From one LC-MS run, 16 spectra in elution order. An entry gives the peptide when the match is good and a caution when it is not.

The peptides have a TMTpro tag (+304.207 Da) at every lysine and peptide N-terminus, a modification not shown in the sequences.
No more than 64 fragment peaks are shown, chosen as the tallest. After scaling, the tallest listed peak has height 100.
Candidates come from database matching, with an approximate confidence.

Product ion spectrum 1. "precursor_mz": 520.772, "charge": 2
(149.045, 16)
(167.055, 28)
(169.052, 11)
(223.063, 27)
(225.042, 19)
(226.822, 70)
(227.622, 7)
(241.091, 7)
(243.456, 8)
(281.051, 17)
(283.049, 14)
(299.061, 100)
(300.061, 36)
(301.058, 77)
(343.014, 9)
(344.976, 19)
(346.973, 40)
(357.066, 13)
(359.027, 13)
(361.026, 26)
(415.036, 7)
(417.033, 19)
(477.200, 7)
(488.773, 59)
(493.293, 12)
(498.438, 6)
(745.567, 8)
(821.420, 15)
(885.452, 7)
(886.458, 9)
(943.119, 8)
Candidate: no peptide assigned

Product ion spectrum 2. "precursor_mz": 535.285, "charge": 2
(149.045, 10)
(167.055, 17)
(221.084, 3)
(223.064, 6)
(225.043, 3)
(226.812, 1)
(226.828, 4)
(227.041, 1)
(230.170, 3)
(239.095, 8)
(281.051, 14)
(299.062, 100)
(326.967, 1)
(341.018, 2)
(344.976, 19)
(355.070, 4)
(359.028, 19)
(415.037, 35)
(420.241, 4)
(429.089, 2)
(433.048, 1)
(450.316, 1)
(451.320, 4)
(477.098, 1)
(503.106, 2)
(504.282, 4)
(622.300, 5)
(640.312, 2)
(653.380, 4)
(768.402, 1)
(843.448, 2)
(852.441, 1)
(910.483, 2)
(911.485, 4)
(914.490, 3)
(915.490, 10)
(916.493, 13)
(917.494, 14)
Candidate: no reliable match

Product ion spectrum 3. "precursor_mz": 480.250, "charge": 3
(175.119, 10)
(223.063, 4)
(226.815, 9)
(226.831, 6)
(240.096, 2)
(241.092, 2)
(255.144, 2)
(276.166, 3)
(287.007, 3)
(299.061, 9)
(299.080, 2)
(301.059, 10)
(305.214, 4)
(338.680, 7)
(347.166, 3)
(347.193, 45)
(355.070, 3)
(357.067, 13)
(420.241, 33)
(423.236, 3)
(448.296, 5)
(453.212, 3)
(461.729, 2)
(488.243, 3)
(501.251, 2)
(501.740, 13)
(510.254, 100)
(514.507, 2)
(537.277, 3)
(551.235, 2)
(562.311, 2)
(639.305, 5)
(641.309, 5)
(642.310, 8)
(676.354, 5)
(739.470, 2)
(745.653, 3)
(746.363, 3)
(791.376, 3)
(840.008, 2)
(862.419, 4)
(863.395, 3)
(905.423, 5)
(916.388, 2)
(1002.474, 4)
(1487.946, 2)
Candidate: DPNDNRFTR (strong, 95%)
Elemental formula: C54[13C]7H96N18[15N]2O20; Monoisotopic mass: 1437.7285 Da; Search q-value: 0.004; Order taken from the database: N3-D4, N5-R6
Ions assigned: {"175.119": "y1", "276.166": "y2", "423.236": "y3", "347.193": "y5 2+", "461.729": "y7 2+", "510.254": "y8 2+", "420.241": "b1", "746.363": "b4", "562.311": "y4-NH3", "676.354": "y5-NH3", "338.680": "y5-NH3 2+", "791.376": "y6-NH3", "905.423": "y7-NH3", "453.212": "y7-NH3 2+", "1002.474": "y8-NH3", "501.251": "y8-H2O 2+", "501.740": "y8-NH3 2+", "305.214": "whole tag"}

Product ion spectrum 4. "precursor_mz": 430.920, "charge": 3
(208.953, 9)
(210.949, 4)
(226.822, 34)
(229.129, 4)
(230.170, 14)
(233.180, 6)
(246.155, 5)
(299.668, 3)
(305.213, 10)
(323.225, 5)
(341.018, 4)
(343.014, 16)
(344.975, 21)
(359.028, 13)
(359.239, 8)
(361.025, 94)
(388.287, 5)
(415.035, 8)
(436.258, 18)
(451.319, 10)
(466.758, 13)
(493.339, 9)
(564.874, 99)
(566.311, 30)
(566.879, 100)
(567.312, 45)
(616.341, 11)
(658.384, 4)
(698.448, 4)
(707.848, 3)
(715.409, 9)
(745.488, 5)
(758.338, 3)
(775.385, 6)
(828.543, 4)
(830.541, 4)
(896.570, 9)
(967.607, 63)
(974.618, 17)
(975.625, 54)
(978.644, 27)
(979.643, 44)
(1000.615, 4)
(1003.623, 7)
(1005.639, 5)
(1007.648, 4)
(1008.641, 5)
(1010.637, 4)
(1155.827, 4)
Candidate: DRVQEIAR (moderate, 80%)
Ions assigned: {"246.155": "y2", "359.239": "y3", "616.341": "y5", "715.409": "y6", "436.258": "y7 2+", "466.758": "b5 2+", "229.129": "y2-NH3", "299.668": "y5-H2O 2+", "658.384": "b3-NH3", "305.213": "whole tag"}

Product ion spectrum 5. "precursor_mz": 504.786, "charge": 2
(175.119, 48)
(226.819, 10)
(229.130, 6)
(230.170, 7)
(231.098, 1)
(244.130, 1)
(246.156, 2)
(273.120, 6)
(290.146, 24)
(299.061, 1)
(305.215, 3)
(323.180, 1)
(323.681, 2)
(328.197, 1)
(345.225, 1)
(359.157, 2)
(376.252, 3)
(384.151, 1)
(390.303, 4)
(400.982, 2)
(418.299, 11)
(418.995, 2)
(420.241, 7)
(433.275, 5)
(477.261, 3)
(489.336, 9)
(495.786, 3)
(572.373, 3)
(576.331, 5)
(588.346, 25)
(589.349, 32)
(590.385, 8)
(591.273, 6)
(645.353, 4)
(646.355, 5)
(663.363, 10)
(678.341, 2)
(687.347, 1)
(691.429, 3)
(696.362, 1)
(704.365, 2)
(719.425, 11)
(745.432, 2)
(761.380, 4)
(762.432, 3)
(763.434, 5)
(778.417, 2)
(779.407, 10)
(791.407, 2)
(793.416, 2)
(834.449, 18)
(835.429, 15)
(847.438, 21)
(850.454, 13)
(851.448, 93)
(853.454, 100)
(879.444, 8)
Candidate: no peptide assigned

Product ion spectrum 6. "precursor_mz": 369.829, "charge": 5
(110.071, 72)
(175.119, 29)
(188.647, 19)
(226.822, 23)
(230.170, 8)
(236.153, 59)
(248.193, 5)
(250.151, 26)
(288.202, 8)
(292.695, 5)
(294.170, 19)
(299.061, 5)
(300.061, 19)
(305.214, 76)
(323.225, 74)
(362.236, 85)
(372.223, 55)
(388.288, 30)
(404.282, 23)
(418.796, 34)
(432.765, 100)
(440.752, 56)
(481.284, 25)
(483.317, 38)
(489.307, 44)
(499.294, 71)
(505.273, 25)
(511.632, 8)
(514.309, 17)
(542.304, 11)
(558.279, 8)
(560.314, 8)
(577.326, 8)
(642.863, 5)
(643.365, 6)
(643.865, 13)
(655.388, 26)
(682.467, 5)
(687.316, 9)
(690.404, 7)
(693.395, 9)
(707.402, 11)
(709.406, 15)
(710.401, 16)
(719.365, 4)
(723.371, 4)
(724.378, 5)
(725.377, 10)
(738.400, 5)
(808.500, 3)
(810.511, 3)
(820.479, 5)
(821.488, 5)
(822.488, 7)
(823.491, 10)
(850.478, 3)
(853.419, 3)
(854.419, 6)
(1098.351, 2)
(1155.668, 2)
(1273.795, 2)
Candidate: no confident match

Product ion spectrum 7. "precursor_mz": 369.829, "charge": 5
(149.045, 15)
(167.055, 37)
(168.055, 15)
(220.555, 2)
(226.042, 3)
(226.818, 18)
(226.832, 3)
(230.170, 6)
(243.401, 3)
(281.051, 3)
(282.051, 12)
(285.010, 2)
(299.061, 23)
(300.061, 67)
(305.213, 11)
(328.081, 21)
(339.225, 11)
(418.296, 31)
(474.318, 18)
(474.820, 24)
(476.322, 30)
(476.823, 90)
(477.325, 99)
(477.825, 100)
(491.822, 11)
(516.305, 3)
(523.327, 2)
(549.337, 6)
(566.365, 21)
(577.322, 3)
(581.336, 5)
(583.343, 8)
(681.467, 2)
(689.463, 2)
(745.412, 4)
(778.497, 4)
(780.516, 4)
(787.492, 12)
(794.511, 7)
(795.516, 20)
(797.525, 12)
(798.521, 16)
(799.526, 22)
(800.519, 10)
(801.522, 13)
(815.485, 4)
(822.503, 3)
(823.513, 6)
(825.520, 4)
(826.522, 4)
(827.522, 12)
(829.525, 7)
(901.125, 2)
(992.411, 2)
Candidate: unassigned

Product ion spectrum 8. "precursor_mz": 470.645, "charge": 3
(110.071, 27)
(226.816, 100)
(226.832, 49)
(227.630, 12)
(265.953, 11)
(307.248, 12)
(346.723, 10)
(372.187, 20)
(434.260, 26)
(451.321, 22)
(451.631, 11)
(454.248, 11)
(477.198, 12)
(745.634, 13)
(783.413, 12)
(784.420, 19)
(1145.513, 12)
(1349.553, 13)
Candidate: no peptide assigned

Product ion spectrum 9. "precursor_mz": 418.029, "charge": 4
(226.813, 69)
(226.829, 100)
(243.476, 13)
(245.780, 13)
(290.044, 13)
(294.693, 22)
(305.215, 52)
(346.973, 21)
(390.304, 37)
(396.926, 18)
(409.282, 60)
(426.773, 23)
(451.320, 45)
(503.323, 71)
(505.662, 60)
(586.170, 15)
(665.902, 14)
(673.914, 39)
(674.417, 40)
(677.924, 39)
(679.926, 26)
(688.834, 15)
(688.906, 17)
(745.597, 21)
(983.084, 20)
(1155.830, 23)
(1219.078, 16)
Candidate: no peptide assigned

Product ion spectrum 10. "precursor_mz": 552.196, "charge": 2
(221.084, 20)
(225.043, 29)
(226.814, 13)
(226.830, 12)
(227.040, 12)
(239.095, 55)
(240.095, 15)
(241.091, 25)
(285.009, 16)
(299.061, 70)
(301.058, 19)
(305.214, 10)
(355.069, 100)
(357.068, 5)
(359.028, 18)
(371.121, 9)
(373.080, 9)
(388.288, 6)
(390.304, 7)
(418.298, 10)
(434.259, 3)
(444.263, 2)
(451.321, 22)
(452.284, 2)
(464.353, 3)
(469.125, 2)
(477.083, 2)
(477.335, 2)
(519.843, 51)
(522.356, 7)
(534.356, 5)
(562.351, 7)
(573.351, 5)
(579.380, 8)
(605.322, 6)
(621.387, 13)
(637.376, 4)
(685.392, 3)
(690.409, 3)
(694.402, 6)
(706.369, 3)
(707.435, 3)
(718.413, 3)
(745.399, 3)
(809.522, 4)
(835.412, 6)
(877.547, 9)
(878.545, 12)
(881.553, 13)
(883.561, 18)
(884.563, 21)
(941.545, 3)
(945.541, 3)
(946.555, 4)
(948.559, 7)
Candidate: not identified

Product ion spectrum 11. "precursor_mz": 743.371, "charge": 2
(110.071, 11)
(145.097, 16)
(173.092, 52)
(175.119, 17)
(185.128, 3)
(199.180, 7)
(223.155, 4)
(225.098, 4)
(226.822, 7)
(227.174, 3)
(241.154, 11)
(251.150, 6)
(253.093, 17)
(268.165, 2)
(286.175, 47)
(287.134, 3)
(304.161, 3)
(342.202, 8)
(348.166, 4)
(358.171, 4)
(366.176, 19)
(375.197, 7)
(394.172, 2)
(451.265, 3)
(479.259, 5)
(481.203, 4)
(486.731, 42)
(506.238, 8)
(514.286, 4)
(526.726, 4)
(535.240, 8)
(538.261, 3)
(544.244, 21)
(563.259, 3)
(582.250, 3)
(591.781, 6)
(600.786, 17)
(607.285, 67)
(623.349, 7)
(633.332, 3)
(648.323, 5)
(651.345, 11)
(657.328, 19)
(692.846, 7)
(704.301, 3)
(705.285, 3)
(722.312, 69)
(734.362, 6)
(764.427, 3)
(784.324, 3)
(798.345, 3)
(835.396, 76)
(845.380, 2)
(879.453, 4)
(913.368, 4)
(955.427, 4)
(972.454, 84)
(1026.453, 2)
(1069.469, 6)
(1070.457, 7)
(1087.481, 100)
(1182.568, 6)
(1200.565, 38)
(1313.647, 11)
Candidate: unknown

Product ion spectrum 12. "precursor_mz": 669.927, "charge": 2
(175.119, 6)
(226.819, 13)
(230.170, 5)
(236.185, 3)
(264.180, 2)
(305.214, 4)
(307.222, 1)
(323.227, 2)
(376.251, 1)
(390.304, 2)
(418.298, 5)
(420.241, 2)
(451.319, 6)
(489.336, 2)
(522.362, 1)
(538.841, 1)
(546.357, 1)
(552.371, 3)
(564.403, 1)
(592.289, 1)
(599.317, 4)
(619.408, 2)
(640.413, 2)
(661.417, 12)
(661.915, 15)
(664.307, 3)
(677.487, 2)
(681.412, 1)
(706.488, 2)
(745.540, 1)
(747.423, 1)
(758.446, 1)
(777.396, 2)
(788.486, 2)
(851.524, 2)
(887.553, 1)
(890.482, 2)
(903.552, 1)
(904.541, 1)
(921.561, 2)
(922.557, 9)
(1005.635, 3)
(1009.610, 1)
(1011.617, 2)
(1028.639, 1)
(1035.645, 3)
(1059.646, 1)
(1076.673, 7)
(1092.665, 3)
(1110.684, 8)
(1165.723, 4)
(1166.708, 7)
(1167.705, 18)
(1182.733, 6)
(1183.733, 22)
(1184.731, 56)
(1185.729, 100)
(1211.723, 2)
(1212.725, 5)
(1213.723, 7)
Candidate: no confident match

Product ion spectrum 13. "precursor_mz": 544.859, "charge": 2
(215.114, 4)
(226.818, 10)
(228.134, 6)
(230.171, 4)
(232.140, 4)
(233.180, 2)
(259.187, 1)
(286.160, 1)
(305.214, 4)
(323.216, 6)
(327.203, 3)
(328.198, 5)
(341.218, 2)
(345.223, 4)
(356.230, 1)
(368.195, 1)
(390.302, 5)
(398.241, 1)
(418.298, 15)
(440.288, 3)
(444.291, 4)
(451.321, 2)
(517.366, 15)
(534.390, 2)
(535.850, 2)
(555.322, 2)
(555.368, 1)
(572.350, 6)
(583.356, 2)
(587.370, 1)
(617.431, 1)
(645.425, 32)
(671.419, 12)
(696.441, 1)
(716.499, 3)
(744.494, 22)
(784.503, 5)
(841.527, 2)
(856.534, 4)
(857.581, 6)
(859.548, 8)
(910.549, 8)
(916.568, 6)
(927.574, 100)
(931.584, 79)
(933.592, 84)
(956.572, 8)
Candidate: LVQVIGR (moderate, 70%); alternatively LVQVLGR (very weak, 15%)
These differ only by I and L, which have the same mass.
Ions assigned for the first candidate: {"232.140": "y2", "345.223": "y3", "444.291": "y4", "572.350": "y5", "671.419": "y6", "418.298": "b1", "517.366": "b2", "645.425": "b3", "744.494": "b4", "857.581": "b5", "215.114": "y2-NH3", "328.198": "y3-NH3", "555.322": "y5-NH3", "390.302": "a1", "617.431": "a3", "716.499": "a4", "535.850": "precursor-H2O 2+", "327.203": "int VQV", "341.218": "int QVI", "398.241": "int QVIG", "440.288": "int VQVI", "305.214": "whole tag"}

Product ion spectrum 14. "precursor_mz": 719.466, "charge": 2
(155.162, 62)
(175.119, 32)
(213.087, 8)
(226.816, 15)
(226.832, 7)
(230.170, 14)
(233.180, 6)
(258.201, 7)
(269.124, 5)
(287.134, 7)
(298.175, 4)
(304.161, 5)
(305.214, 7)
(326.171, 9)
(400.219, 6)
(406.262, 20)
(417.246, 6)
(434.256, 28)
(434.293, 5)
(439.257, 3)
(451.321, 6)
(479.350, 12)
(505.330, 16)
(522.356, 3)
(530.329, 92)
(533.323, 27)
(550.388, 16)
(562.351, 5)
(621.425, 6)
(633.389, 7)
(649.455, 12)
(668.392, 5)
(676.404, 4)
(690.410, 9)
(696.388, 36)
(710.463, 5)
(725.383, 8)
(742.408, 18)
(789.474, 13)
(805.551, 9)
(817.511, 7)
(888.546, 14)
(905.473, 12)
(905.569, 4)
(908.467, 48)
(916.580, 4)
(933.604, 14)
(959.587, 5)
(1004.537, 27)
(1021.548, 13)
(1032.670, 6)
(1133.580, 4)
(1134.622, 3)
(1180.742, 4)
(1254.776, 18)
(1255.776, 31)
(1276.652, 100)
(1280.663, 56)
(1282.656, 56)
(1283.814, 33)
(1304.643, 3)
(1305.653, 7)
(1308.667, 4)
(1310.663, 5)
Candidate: TINGIIAK (moderate, 65%)
Ions assigned: {"451.321": "y1", "522.356": "y2", "805.551": "y5", "1032.670": "y7", "406.262": "b1", "633.389": "b3", "690.410": "b4", "916.580": "b6", "434.293": "y1-NH3", "505.330": "y2-NH3", "710.463": "precursor-H2O 2+", "305.214": "whole tag"}
Probably co-isolated: EVYPDIIER (2+, m/z 719.40): y1 175.119, y2 304.161, y3 417.246, y4 530.329, b2 533.323, b3 696.388, y6 742.408, y7 905.473, b5 908.467, y8 1004.537, b6 1021.548

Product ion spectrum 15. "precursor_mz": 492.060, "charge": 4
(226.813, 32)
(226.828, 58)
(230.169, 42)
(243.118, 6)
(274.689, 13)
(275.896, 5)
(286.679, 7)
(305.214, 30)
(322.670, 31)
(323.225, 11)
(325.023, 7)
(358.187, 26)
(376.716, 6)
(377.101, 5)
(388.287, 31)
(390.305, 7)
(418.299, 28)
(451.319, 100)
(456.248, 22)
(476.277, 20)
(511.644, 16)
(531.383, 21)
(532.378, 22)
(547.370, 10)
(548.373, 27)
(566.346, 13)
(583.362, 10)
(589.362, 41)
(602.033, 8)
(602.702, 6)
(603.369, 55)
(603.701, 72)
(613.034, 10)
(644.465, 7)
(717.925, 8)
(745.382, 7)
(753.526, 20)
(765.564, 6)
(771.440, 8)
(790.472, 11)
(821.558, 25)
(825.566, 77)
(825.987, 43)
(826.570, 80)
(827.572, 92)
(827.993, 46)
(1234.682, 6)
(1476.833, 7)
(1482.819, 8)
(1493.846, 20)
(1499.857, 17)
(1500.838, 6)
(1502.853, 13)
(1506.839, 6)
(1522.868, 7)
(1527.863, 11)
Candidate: none found

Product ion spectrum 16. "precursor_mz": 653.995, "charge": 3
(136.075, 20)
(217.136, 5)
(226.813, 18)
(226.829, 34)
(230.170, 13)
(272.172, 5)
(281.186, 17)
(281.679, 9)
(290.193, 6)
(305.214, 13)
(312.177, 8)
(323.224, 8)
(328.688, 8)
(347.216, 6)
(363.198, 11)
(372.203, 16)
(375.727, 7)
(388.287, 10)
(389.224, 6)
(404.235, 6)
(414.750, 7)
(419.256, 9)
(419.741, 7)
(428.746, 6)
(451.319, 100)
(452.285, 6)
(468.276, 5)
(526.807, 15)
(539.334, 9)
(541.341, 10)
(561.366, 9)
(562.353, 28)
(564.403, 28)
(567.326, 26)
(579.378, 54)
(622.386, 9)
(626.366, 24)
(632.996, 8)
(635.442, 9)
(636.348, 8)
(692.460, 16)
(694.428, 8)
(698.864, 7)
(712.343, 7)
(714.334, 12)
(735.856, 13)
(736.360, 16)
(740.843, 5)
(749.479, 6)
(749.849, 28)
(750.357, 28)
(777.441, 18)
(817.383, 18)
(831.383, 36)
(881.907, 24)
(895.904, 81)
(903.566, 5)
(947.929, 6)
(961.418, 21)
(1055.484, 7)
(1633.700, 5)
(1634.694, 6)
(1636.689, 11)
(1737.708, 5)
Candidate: not identified

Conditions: Sample from Bdellovibrio bacteriovorus HD100. The sample: strain: HD100 and K-12 MG1655; material: cell pellet; genotype: wild type; medium: Ca/HEPES buffer. Peptides were produced with trypsin as the protease. Run on Orbitrap Fusion Lumos.